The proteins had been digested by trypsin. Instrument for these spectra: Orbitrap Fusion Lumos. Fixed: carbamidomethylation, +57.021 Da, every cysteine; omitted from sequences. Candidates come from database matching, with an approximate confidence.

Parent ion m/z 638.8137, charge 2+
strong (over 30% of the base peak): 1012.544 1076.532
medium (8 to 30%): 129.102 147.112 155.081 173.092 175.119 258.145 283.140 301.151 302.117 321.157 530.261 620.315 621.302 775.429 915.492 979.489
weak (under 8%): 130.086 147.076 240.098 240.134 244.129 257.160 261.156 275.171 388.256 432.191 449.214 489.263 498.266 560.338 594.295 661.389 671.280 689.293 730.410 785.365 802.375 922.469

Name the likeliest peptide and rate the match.
EAPGM(+15.99)NTTALQK
Conf.: secure

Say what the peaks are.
{"y10": 1076.532, "y10-CH4SO": 1012.544, "y9": 979.489, "y9-CH4SO": 915.492, "y7": 775.429, "y1": 147.112, "y1-H2O": 129.102, "a2": 173.092, "int(PG)": 155.081, "y2-NH3": 258.145, "int(PGM(+15.99))": 302.117, "y10-NH3 2+": 530.261, "y2": 275.171, "y6": 661.389, "y5": 560.338, "y2-H2O": 257.160, "y1-NH3": 130.086, "y8": 922.469, "y3": 388.256}